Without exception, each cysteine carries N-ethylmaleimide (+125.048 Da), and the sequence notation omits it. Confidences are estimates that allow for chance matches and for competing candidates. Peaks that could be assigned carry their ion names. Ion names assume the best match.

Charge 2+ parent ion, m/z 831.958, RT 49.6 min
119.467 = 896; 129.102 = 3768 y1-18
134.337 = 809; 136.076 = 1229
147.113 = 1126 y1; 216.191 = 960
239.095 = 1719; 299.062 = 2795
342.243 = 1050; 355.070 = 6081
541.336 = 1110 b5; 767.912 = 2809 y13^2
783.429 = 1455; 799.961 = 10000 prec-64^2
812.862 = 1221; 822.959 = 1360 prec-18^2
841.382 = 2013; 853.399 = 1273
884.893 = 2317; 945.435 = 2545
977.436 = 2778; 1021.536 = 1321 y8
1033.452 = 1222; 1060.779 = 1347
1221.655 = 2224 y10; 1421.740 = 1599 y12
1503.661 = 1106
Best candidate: KLAEVTTQM[+15.9949]QEIKK
Posterior probability: 90%
Modified residues: oxidation on M9; Molecular formula: C71H127N19O24S; Calculated monoisotopic mass: 1661.9022 Da; Matched intensity: 44%; Cleavages seen: 6 of 13

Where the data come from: The material is from Drosophila melanogaster. Sample details: strain: S2R+; material: cells; genotype: control knockdown (lacZ dsRNA). The proteins had been digested by trypsin. The peptide ions were fragmented by HCD; the mass spectrometer was Q Exactive Plus.